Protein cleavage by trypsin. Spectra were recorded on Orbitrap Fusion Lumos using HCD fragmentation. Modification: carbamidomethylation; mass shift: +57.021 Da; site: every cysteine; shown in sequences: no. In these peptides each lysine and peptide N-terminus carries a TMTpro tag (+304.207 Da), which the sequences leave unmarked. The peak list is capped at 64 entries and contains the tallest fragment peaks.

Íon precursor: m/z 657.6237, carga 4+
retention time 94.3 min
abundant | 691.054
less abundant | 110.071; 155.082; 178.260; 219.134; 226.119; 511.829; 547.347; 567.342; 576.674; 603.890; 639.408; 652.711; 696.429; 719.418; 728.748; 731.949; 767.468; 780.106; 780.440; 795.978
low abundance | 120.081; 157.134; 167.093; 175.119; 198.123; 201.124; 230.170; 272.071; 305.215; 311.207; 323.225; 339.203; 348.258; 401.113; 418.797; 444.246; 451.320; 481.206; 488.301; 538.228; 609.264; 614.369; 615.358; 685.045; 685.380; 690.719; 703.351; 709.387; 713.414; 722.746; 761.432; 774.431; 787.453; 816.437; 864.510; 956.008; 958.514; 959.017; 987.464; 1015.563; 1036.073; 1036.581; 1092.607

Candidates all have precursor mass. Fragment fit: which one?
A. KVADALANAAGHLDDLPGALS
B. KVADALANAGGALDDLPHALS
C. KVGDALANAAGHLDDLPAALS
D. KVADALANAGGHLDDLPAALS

A, KVADALANAAGHLDDLPGALS. b and y ions with a match: 19 for A, 9 for B, 3 for C and 9 for D.

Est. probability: 99%
Annotation:
ion	m/z
y2+	219.134
y5+	444.246
b2++	418.797
b4++	511.829
b5++	547.347
b6++	603.890
b7++	639.408
b8++	696.429
b9++	731.949
b10++	767.468
b11++	795.978
b12++	864.510
b12+++	576.674
b13+++	614.369
b14+++	652.711
b15++	1036.073
b15+++	691.054
b16+++	728.748
b18+++	780.106
y2-H2O+	201.124
internal PG	155.082
internal PGA	226.119
internal LPGA	339.203
internal HLDD	481.206
imm H	110.071
intact tag	305.215
b18+++ iso1	780.440
b15++ iso1	1036.581